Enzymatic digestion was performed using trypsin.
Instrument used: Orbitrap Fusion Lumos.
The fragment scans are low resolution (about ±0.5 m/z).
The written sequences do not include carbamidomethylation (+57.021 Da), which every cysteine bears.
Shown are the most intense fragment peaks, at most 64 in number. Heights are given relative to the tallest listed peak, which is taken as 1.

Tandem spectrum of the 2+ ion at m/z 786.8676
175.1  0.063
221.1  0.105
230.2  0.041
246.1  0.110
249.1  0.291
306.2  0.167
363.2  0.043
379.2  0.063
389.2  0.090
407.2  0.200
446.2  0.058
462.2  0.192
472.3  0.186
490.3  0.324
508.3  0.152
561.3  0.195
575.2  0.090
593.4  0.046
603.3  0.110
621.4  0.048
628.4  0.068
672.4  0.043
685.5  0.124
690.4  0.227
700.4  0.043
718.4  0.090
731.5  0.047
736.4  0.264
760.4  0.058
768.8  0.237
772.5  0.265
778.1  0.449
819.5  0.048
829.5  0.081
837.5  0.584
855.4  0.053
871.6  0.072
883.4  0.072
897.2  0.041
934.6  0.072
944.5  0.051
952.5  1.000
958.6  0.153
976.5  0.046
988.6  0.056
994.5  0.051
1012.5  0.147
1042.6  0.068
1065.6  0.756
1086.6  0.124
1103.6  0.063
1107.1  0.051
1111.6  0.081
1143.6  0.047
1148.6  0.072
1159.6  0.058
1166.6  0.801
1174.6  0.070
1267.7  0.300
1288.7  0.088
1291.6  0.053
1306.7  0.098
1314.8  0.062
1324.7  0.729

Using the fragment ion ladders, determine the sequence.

The precursor, m/z 786.8676 with charge state 2+, has neutral mass 1571.721 Da.

y ladder, read from the C-terminal end, beginning with water plus a proton (19.018):
y1 175.1: +156.1 = R
y2 246.1: +71.0 = A
y4 462.2: +216.1 = possibly D + T, or E + S
y5 561.3: +99.1 = V
y6 690.4: +129.1 = E
y7 837.5: +147.1 = F
y8 952.5: +115.0 = D
y9 1065.6: +113.1 = L/I
y10 1166.6: +101.0 = T
y11 1267.7: +101.1 = T
y12 1324.7: +57.0 = G
Delta (MH+ - last y): 248.0 = possibly F + T, or M(+15.99) + T

The b ladder begins at 1.007 (a proton) and is read from the N-terminus:
b2 249.1: +248.1 = possibly F + T, or M(+15.99) + T
b3 306.2: +57.1 = G
b4 407.2: +101.0 = T
b5 508.3: +101.1 = T
b6 621.4: +113.1 = L/I
b7 736.4: +115.0 = D
b8 883.4: +147.0 = F
b9 1012.5: +129.1 = E
b10 1111.6: +99.1 = V

Combined: (248.1 Da)GTTLDFEV(216.1 Da)AR. These steps give only the mass of each gap. Each L may be isoleucine.

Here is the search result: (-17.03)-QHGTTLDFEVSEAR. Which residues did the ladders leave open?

The gap of 248.1 is (-17.03)-QH, calculated 248.091.
The gap of 216.1 is SE, calculated 216.075.
The whole peptide comes to 1571.722 Da, against 1571.721 measured.

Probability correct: 99%
Annotated peaks:
ion	m/z
y1	175.1
a2	221.1
y2	246.1
b2	249.1
b3	306.2
a4	379.2
b4-H2O	389.2
b4	407.2
y4	462.2
b5-H2O	490.3
b5	508.3
y5	561.3
a6	593.4
b6-H2O	603.3
b6	621.4
y6-H2O	672.4
y6	690.4
b7-H2O	718.4
y13++	731.5
b7	736.4
p-H2O++	778.1
y7-H2O	819.5
y7	837.5
a8	855.4
b8	883.4
y8-H2O	934.6
y8	952.5
b9-H2O	994.5
b9	1012.5
y9	1065.6
b10	1111.6
y10-H2O	1148.6
y10	1166.6
y11	1267.7
y12-H2O	1306.7
y12	1324.7